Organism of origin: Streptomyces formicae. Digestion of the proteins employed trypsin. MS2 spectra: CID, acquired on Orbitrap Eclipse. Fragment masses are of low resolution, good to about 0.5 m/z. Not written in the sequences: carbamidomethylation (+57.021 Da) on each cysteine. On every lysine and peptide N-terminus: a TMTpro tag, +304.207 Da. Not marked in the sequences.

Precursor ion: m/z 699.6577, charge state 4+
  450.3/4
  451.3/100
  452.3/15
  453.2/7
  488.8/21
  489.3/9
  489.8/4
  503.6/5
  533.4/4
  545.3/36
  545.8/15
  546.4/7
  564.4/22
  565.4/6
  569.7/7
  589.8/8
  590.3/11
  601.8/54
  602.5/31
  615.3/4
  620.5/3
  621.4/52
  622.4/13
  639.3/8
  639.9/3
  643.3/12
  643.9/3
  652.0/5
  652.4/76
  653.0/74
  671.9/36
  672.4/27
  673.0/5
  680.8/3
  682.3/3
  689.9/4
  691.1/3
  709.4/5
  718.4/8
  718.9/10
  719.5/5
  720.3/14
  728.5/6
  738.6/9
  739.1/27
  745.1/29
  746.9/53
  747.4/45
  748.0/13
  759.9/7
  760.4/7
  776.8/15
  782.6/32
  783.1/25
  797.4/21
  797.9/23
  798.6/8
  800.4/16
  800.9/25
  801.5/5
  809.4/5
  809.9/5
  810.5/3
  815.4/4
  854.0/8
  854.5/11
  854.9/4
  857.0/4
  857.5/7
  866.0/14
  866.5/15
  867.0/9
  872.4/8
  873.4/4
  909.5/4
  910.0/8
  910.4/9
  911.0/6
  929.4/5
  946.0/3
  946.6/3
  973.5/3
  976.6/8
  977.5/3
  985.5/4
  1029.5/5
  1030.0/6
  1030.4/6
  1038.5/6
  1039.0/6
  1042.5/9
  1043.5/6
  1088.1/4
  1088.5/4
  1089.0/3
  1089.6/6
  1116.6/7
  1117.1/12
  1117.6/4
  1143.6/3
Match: AMLGDIAILTGGTVISEEVGLK (prob. 0.99)
Elemental formula: C112[13C]14H217N25[15N]4O38S | Mass error: +0.2 ppm | Explained intensity: 30% | Bonds covered: 9 of 21 | Observed mass: 2794.602 Da
Fragment assignments: 451.3: y1, 452.3: y1 iso1, 489.3: b2-18, 564.4: y2, 565.4: y2 iso1, 621.4: y3, 622.4: y3 iso1, 671.9: b11-18(2+), 718.9: y11(2+), 746.9: y12(2+), 797.9: y13(2+), 800.4: b14-18(2+), 854.5: y14(2+), 866.5: b15(2+), 910.4: y15(2+), 976.6: b7, 977.5: b7 iso1, 1089.6: b8